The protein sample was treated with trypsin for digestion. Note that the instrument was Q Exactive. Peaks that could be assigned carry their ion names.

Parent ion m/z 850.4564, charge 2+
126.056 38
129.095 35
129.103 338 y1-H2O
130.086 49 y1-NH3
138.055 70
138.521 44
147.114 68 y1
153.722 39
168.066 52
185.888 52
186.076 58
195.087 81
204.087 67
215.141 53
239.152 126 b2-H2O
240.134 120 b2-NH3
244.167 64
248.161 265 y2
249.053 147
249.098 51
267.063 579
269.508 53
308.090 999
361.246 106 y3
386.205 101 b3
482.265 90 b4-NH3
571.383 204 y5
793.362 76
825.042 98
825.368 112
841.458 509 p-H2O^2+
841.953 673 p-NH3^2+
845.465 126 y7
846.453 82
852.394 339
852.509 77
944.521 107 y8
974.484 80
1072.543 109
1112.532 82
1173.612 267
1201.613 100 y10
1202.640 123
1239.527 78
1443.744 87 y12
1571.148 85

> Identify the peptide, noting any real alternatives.
QKELEQVC(+57.02)NPIITK
Estimated confidence: 99%

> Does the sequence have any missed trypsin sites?
1 altogether: after K2.

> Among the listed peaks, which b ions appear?
b3.

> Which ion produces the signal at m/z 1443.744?
Ion y12 is the peak at m/z 1443.744: the last 12 residues (ELEQVCNPIITK), charge 1+.